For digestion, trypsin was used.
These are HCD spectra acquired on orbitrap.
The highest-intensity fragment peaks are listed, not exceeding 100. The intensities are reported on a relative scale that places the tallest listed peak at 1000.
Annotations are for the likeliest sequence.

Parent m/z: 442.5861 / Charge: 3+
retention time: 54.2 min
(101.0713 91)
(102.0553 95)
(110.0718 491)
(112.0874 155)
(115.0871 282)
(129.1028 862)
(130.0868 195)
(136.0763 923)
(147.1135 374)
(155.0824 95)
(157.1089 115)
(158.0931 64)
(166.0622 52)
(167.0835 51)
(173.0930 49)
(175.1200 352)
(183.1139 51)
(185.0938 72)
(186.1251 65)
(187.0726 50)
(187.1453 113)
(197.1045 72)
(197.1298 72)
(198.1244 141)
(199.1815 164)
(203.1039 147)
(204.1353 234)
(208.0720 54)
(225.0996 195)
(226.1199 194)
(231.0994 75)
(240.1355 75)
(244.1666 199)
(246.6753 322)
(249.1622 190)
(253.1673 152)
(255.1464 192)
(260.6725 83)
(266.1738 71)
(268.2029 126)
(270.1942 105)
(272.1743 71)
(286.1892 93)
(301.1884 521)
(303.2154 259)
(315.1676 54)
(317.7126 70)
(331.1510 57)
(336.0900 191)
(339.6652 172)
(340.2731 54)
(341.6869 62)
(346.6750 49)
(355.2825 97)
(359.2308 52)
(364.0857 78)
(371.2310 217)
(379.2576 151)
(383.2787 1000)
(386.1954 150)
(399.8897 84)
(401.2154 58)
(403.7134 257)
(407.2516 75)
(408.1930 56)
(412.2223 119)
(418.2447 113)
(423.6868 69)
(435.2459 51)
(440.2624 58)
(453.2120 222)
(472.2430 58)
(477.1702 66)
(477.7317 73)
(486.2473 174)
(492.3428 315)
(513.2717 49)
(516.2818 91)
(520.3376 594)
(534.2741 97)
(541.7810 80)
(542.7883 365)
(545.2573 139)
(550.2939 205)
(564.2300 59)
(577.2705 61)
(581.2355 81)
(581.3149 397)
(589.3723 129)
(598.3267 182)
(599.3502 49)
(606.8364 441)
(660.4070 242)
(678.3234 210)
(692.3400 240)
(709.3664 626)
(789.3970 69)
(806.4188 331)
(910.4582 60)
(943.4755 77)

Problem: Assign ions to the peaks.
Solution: y1 +K = 147.1135, y2 +R = 303.2154, y3 +D = 418.2447, y5 +QY = 709.3664, y6 +P = 806.4188, y6(2+) = 403.7134, y7 +H = 943.4755, y7(2+) = 472.2430, y8(2+) +R = 550.2939, y9(2+) +I = 606.8364, b3 +IIR = 383.2787, b4 +H = 520.3376, b4(2+) = 260.6725, y1-H2O = 129.1028, y1-NH3 = 130.0868, y2-NH3 = 286.1892, y3-NH3 = 401.2154, y5-NH3 = 692.3400, y5-NH3(2+) = 346.6750, y6-NH3 = 789.3970, y8-NH3(2+) = 541.7810, y9-NH3(2+) = 598.3267, a2 = 199.1815, a3 = 355.2825, a4 = 492.3428, int. PQ-CO = 198.1244, int. PQ = 226.1199, int. IR = 270.1942, int. IRH = 407.2516, immonium Q = 101.0713, immonium H = 110.0718, immonium R-NH3 = 112.0874, immonium Y = 136.0763

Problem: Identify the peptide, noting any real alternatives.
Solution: IIRHPQYDRK
Probability: 0.99

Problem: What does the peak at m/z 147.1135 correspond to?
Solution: The ion y1 gives the peak at m/z 147.1135; it corresponds to the last residue (K), charge 1+.

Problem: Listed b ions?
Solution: b3 and b4.

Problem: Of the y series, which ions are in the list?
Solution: y1, y2, y3, y5, y6, y7, y8 and y9.